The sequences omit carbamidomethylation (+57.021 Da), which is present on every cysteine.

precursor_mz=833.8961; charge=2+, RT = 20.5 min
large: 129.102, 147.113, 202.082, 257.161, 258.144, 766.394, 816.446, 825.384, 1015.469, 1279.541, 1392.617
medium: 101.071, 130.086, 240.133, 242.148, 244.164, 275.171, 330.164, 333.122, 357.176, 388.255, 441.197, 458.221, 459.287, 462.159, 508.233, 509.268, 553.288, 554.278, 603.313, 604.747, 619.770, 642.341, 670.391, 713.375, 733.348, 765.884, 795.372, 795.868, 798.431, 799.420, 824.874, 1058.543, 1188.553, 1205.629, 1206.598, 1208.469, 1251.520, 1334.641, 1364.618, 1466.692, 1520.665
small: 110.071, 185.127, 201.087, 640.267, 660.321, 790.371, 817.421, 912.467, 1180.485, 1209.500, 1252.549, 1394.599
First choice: SNMEFEERNAALQK, 99%
Chemical formula: C69H111N21O25S; Theoretical neutral mass: 1665.7781 Da; Explained intensity: 59%; Protein match: High mobility group protein 20A (HMG20A, Q9NP66); Location: 242-255; Neutral mass: 1665.778 Da; Residues the ladder does not order: E6-A10
Peaks accounted for: {"101.071": "imm(Q)", "129.102": "y1-18", "130.086": "y1-17", "147.113": "y1", "185.127": "int(AL)", "202.082": "b2", "242.148": "int(LQ)", "257.161": "y2-18", "258.144": "y2-17", "275.171": "y2", "333.122": "b3", "388.255": "y3", "459.287": "y4", "462.159": "b4", "603.313": "y10^2", "604.747": "b10^2", "640.267": "b11^2", "733.348": "y12^2", "790.371": "y13^2", "824.874": "p-18^2", "825.384": "p-17^2", "912.467": "y8-17", "1058.543": "y9", "1205.629": "y10", "1208.469": "b10", "1279.541": "b11", "1334.641": "y11", "1364.618": "a12", "1392.617": "b12", "1520.665": "b13"}

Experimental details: Sample source (organism): Homo sapiens. Sample conditions: method: Q Exactive, LC-MS/MS. The peptides result from digestion with trypsin. For these spectra the fragmentation method was HCD.